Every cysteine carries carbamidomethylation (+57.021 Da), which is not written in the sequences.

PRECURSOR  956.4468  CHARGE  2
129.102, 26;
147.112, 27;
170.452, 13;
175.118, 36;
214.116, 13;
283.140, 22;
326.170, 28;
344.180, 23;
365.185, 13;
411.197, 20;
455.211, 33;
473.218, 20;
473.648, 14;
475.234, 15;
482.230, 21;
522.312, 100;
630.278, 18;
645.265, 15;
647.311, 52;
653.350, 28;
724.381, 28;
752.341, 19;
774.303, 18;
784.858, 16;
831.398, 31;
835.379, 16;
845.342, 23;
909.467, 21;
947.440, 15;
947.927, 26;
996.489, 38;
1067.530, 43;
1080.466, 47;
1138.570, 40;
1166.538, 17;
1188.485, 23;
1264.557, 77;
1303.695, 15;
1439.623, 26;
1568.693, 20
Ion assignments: {"175.12": "y_1", "326.17": "b_3-H2O", "344.18": "b_3", "455.21": "b_4-H2O", "473.22": "b_4", "522.31": "y_4", "645.27": "b_6", "653.35": "y_5", "724.38": "y_6", "774.30": "b_7", "784.86": "y_15 2+", "835.38": "y_16 2+", "845.34": "b_8", "909.47": "y_8", "947.44": "precursor-H2O 2+", "947.93": "precursor-NH3 2+", "996.49": "y_9", "1067.53": "y_10", "1138.57": "y_11", "1188.49": "b_12", "1568.69": "y_15"}
Peptide matches: {"(+42.01)-SLTEGDEAASNAAMPIHR": "99%"}
Modifications: acetylation on the N-terminus | Calculated mass: 1910.8792 Da | Error: -0.1 ppm | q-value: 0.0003 | From protein: pantothenate kinase (Mp_3g20790, A0AAF6B313) | Position in protein: 2-19 | Measured neutral mass: 1910.879 Da

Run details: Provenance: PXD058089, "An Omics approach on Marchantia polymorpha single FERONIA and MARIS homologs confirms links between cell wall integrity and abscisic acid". Derived from Marchantia polymorpha. Experimental condition: run type: fraction series; material: thallus with rhizoids; pooled conditions: Tak-1, Tak-2, Mpfer-1, Mpmri-1; extract: strong cation exchange fractionation; fraction: SCX fraction 5. Digestion was done with trypsin. MS2 spectra: HCD, acquired on Q Exactive Plus.